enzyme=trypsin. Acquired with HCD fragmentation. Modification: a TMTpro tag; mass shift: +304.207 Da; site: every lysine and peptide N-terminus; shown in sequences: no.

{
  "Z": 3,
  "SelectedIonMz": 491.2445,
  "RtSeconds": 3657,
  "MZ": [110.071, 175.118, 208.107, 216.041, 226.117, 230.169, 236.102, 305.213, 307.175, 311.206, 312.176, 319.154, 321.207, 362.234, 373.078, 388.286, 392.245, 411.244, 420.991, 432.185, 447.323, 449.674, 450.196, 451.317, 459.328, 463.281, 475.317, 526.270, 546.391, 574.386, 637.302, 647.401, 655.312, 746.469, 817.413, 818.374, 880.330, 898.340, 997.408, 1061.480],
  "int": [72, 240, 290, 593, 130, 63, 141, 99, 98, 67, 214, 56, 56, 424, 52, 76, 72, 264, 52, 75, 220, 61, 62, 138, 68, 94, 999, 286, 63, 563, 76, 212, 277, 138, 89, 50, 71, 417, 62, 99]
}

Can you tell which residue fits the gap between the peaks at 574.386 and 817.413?
The separation is 243.027, consistent with tyrosine (Y) with phosphorylation at residue mass 243.030.

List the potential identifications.
GLVY[Phospho]EDVHR
Chance of being right: 99%

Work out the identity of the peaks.
475.317 is b2 | 216.041 is Imm-Y(ph) | 574.386 is b3 | 362.234 is b1 | 898.340 is y6 | 526.270 is y4 | 655.312 is y5 | 411.244 is y3 | 175.118 is y1 | 447.323 is a2 | 312.176 is y2 | 1061.480 is b6 | 305.213 is intact tag | 817.413 is b4 | 637.302 is y5-H2O | 110.071 is Imm-H | 880.330 is y6-H2O | 546.391 is a3 | 997.408 is y7 | 449.674 is y6²⁺ | 319.154 is y5-H2O²⁺ | 373.078 is int Y[Phospho]E

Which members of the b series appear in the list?
b1, b2, b3, b4 and b6.

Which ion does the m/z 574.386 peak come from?
Identity of m/z 574.386: b3 - the first 3 residues (GLV), charge 1+.

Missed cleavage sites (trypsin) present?
No missed cleavages.

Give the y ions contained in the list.
y1, y2, y3, y4, y5, y6 and y7.